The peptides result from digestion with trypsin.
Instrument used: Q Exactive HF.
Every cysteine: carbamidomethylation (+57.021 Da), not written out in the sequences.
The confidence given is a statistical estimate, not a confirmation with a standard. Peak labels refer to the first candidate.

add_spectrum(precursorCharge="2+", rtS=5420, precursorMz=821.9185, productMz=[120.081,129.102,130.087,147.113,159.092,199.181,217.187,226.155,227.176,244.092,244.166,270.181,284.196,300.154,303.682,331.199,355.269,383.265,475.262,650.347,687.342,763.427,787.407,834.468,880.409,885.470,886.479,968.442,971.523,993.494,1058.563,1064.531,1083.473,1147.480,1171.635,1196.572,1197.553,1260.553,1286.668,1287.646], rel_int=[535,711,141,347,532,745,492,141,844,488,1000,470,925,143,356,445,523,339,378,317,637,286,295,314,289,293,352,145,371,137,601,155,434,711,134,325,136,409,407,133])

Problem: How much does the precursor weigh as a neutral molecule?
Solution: 1641.822 Da, the result of (m/z minus 1.00728) times 2.

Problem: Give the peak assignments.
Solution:
147.11  y1 +K
244.17  y2 +P
331.20  y3 +S
650.35  y6 +AFT
763.43  y7 +L
834.47  y8 +A
971.52  y9 +H
1058.56  y10 +S
1171.64  y11 +L
1286.67  y12 +D
244.09  b3 +GDA
880.41  b9
993.49  b10 +L
1064.53  b11 +A
129.10  y1-18
130.09  y1-17
226.16  y2-18
300.15  DAL internal
120.08  immonium F

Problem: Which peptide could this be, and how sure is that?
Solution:
* GDALDLSHALAFTSPK (fairly high, 90%)

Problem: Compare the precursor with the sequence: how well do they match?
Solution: Taking 821.9254 as the calculated m/z, the error equals -8.4 ppm.

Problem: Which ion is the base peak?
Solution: The peak at m/z 244.166 is y2: the last 2 residues (PK), charge 1+.